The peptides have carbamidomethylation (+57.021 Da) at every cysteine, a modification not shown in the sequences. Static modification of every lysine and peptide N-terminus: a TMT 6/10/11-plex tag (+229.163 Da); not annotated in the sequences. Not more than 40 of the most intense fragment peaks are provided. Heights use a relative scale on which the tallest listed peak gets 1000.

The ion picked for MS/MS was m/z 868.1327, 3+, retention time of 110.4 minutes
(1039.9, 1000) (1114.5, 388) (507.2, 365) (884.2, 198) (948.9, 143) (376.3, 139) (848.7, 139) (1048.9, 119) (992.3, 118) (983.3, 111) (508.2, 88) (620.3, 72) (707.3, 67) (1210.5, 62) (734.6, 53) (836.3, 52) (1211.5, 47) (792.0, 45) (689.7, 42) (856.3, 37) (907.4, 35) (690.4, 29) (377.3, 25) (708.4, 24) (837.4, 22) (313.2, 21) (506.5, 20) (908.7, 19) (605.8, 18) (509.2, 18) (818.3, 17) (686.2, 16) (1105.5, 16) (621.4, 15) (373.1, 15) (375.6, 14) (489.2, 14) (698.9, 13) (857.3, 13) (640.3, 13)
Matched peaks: 376.3 (y1+), 377.3 (y1+ isotope), 507.2 (y2+), 508.2 (y2+ isotope), 620.3 (y3+), 621.4 (y3+ isotope), 707.3 (y4+), 708.4 (y4+ isotope), 734.6 (b12++), 792.0 (b13++), 836.3 (y5+), 837.4 (y5+ isotope), 848.7 (b14++), 856.3 (b5+), 857.3 (b5+ isotope), 884.2 (b15++), 907.4 (y6+), 948.9 (b16++), 983.3 (y16++ or b17-H2O++), 992.3 (b17++), 1039.9 (b18-H2O++), 1048.9 (b18++), 1114.5 (b19++), 1210.5 (b9+), 1211.5 (b9+ isotope)
Proposed sequence: GYTSW(diox)AIGLSVADLAESIMK
Conf.: tentative
Other candidates: none in contention
Observed mass: 2601.376 Da

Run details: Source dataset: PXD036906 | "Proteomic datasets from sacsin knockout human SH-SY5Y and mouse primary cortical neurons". Sample: Mus musculus. The proteins underwent trypsin digestion. Fragmentation type: CID. MS2 resolution: low (0.5 m/z tolerance).